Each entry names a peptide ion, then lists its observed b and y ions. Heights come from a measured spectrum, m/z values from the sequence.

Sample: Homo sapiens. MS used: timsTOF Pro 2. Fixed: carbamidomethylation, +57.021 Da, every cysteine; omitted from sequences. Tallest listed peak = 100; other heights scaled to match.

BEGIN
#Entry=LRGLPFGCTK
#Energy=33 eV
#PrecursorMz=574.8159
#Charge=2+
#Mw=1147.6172
408.191,21 "y3"
440.298,51 "b4"
465.213,41 "y4"
612.281,57 "y5"
709.334,100 "y6"
741.441,11 "b7"
879.439,47 "y8"
901.471,49 "b8"
1002.519,64 "b9"
END

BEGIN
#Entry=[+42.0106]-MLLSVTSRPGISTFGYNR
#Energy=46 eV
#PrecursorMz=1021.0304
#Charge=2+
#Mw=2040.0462
287.142,100 "b2"
586.327,64 "b5"
757.363,26 "y6"
844.395,82 "y7"
930.508,33 "b8"
957.479,79 "y8"
END

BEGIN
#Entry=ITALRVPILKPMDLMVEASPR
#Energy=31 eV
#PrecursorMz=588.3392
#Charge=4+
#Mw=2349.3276
430.241,70 "y4"
555.361,70 "b5"
559.283,100 "y5"
654.430,23 "b6"
658.352,63 "y6"
751.482,38 "b7"
846.999,66 "b15++"
864.567,23 "b8"
977.651,11 "b9"
1105.746,29 "b10"
1245.597,23 "y11"
END

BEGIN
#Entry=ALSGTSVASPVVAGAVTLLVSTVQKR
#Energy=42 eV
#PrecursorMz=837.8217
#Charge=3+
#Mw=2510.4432
431.272,61 "y3"
631.389,51 "y5"
718.421,100 "y6"
771.472,28 "y15++"
913.049,69 "y18++"
948.568,16 "y19++"
998.102,15 "y20++"
1043.657,64 "y9"
1144.705,28 "y10"
1164.168,45 "y24++"
1314.810,15 "y12"
1371.832,28 "y13"
END

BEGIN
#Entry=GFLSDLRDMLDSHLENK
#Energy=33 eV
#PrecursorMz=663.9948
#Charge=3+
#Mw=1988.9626
364.190,37 "y6++"
390.198,61 "y3"
503.282,52 "y4"
574.792,53 "b10++"
679.330,9 "y11++"
727.373,10 "y6"
735.872,41 "y12++"
744.351,26 "b13++"
836.902,100 "y14++"
842.400,13 "y7"
893.444,62 "y15++"
904.452,9 "b8"
1035.493,57 "b9"
1201.552,11 "y10"
1470.737,31 "y12"
END

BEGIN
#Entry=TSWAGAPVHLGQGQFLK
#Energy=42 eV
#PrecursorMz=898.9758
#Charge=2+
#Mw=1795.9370
260.197,45 "y2"
375.166,39 "b3"
407.265,26 "y3"
446.203,21 "b4"
503.225,28 "b5"
535.324,19 "y4"
574.262,44 "b6"
592.345,51 "y5"
671.315,25 "b7"
720.404,18 "y6"
770.383,10 "b8"
777.425,28 "y7"
890.509,22 "y8"
907.442,10 "b9"
1020.526,24 "b10"
1027.568,25 "y9"
1077.548,6 "b11"
1126.637,21 "y10"
1205.606,31 "b12"
1223.690,100 "y11"
1262.628,5 "b13"
1294.727,20 "y12"
1351.748,45 "y13"
1390.686,5 "b14"
1422.785,29 "y14"
1537.755,5 "b15"
1650.839,28 "b16"
END

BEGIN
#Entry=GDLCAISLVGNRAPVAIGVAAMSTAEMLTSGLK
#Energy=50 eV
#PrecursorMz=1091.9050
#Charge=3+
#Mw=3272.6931
404.250,37 "y4"
446.170,89 "b4"
505.298,74 "y5"
517.208,60 "b5"
618.382,100 "y6"
630.292,21 "b6"
749.423,40 "y7"
762.404,98 "b15++"
830.408,40 "b8"
878.465,18 "y8"
929.476,100 "b9"
949.502,66 "y9"
1003.546,90 "b21++"
1050.550,82 "y10"
1137.582,42 "y11"
1222.654,84 "y25++"
1256.642,45 "b12"
1263.146,39 "b26++"
1268.622,97 "y12"
1279.196,16 "y26++"
1322.712,35 "y27++"
1327.679,50 "b13"
1339.660,16 "y13"
1410.697,48 "y14"
1509.765,16 "y15"
1523.800,50 "b15"
1566.787,65 "y16"
1594.837,18 "b16"
END

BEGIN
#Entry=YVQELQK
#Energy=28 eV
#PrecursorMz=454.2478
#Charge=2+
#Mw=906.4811
275.171,72 "y2"
388.255,41 "y3"
391.198,100 "b3"
517.298,64 "y4"
645.357,73 "y5"
744.425,28 "y6"
END

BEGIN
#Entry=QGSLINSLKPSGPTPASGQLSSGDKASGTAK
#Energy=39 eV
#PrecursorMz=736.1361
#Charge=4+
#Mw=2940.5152
389.209,26 "y8++"
534.288,44 "y6"
561.293,35 "y12++"
653.833,23 "y14++"
662.383,23 "y7"
732.868,100 "y16++"
834.432,10 "y9"
921.464,30 "y10"
1000.998,73 "y22++"
1121.587,10 "y24++"
1306.660,10 "y14"
END

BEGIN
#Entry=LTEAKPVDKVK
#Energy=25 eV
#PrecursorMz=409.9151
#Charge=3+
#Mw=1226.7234
489.303,10 "y4"
507.303,41 "y9++"
557.827,43 "y10++"
588.372,11 "y5"
685.424,100 "y6"
884.556,43 "y8"
END

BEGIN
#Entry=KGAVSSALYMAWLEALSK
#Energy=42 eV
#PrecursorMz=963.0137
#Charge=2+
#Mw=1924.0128
234.145,39 "y2"
257.161,24 "b3"
347.229,58 "y3"
356.229,25 "b4"
418.266,67 "y4"
443.261,23 "b5"
530.293,49 "b6"
547.309,100 "y5"
601.330,49 "b7"
660.393,62 "y6"
714.414,42 "b8"
846.472,52 "y7"
877.478,12 "b9"
917.509,46 "y8"
1008.518,46 "b10"
1048.550,58 "y9"
1079.555,61 "b11"
1211.613,72 "y10"
1265.635,12 "b12"
1324.697,28 "y11"
1378.719,12 "b13"
1395.734,11 "y12"
1482.766,30 "y13"
1507.761,23 "b14"
1569.798,15 "y14"
1578.798,40 "b15"
END

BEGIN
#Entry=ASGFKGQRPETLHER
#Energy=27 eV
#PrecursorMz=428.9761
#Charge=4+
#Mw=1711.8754
304.162,27 "y2"
416.725,66 "b8++"
441.220,26 "y3"
441.227,11 "y7++"
519.278,32 "y8++"
554.305,58 "y4"
583.307,13 "y9++"
611.818,51 "y10++"
655.352,13 "y5"
675.865,74 "y11++"
705.368,26 "b13++"
881.448,100 "y7"
END

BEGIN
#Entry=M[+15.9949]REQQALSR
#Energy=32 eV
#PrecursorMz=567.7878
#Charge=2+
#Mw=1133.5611
375.235,45 "y3"
574.331,44 "y5"
702.389,64 "y6"
831.432,100 "y7"
873.425,15 "b7"
END

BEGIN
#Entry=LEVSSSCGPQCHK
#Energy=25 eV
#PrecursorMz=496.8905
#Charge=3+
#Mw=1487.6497
243.134,57 "b2"
342.202,100 "b3"
443.687,20 "y7++"
487.203,68 "y8++"
574.235,11 "y10++"
623.769,44 "y11++"
669.314,11 "y5"
726.335,9 "y6"
1060.430,9 "y9"
1147.462,32 "y10"
END